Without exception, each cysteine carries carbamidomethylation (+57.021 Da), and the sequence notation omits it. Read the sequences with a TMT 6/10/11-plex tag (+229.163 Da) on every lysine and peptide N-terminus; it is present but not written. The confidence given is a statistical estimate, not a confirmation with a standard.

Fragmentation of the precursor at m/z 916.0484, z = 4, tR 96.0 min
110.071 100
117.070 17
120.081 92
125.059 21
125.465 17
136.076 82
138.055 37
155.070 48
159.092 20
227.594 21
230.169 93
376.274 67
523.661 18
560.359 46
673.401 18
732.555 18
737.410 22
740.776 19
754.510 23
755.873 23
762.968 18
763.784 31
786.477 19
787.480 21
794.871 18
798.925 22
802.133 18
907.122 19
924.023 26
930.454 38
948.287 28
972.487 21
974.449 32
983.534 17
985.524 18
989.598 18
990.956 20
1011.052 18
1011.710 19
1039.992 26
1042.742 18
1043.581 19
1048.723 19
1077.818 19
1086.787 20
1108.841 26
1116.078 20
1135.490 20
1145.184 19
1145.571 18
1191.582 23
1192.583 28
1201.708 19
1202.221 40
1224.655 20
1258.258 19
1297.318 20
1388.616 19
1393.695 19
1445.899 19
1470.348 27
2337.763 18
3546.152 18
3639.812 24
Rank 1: LKDIASEFKEQLQALIPYVLNPSK (90%)
Modified residues: only the fixed ones
Theoretical neutral mass: 3660.1677 Da
Mass error: -0.9 ppm
Backbone bonds with an ion: 7 of 23
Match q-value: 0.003
Protein's organism: Mus musculus
Order not shown by the fragments: L1-L12, Q13-A14, P17-V19, L20-N21, P22-S23
Fragment ions: 230.169 = tag ion; 120.081 = imm. F; 136.076 = imm. Y; 376.274 = y1; 560.359 = y3; 763.784 = b14 3+; 787.480 = y5; 1201.708 = b15 2+; 1258.258 = b16 2+; 1145.184 = b14 2+; 786.477 = y12 2+; 673.401 = b8-NH3 2+

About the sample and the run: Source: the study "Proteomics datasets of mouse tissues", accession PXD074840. Species sampled: Mus musculus. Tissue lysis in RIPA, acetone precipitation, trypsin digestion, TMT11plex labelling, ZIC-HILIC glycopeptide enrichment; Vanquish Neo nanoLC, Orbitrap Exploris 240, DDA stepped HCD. Recorded for this sample: strain: C57BL/6N; sex: male and female mixed in TMT set. The digestion used trypsin. Measured on Orbitrap Exploris 240 (HCD).